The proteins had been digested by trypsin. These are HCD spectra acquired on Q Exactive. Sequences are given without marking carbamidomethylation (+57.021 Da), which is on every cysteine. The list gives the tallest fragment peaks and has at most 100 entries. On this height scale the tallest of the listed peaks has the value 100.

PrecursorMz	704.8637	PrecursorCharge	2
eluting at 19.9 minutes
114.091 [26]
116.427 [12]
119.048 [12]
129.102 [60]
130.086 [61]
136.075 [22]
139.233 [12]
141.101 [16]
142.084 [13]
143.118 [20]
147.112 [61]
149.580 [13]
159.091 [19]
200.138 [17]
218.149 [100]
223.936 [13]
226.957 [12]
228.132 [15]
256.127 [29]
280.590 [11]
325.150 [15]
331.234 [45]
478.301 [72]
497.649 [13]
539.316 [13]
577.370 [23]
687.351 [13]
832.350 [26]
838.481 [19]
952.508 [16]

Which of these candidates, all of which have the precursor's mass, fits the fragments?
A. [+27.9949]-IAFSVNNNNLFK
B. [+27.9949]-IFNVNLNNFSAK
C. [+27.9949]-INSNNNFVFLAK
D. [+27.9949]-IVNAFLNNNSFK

Answer: C
Tally of matched b and y ions: 2 for A, 3 for B, 10 for C and 2 for D.

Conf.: good, 85%
Ions assigned: 147.112: y1 +K; 218.149: y2 +A; 331.234: y3 +L; 478.301: y4 +F; 577.370: y5 +V; 838.481: y7 +NF; 952.508: y8 +N; 142.084: b1 +[+27.9949]-I; 256.127: b2 +N; 832.350: b7; 129.102: y1-H2O; 130.086: y1-NH3; 200.138: y2-H2O; 325.150: b3-H2O; 114.091: a1; 228.132: a2